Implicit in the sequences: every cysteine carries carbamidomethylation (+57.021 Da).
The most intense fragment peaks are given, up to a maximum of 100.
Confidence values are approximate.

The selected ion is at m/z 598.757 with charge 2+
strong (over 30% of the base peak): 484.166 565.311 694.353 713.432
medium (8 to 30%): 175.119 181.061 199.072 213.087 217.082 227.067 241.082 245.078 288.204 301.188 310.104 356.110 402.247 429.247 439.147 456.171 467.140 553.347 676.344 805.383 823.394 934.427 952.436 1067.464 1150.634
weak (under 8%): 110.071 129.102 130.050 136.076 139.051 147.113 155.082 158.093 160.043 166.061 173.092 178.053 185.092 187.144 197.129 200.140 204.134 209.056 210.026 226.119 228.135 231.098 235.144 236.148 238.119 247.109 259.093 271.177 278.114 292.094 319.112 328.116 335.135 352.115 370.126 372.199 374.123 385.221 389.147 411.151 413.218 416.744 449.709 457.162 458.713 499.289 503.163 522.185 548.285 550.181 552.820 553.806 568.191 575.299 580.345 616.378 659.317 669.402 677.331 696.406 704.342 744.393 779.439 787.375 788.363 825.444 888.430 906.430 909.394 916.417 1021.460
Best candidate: EDT[Formyl]EEYNLR
Confidence: probable, 90%
Modified residues: formylation on T3
Chemical formula: C49H73N13O22
Explained intensity: 47%
Cleavages seen: 8 of 8
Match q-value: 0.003
Observed mass: 1195.499 Da
Order not shown by the fragments: none
What each peak is:
mz,ion
136.076,immonium Y
158.093,y1-NH3
175.119,y1
200.140,int. NL-CO
217.082,a2
227.067,b2-H2O
228.135,int. NL
231.098,int. T[Formyl]E-CO
241.082,int. T[Formyl]E-H2O
245.078,b2
259.093,int. T[Formyl]E
271.177,y2-NH3
278.114,int. YN
288.204,y2
356.110,b3-H2O
374.123,b3
385.221,y3-NH3
402.247,y3
503.163,b4
548.285,y4-NH3
565.311,y4
676.344,y5-H2O
677.331,y5-NH3
694.353,y5
805.383,y6-H2O
823.394,y6
934.427,y7-H2O
952.436,y7
1067.464,y8

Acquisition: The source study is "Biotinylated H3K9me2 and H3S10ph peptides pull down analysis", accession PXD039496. Species of origin: Mus musculus. Sample details: strain: EGFP-SSC cell line; material: spermatogonial stem cell lysate; treatment: H3K9me2 peptide bait; time: 48 h differentiation co-culture; extract: biotin-streptavidin peptide pull-down, on-bead digest. The proteins underwent trypsin digestion. The experiment used Orbitrap Fusion Lumos as its mass spectrometer. Where isotope peaks gave a fragment's charge, it was converted to its singly charged m/z.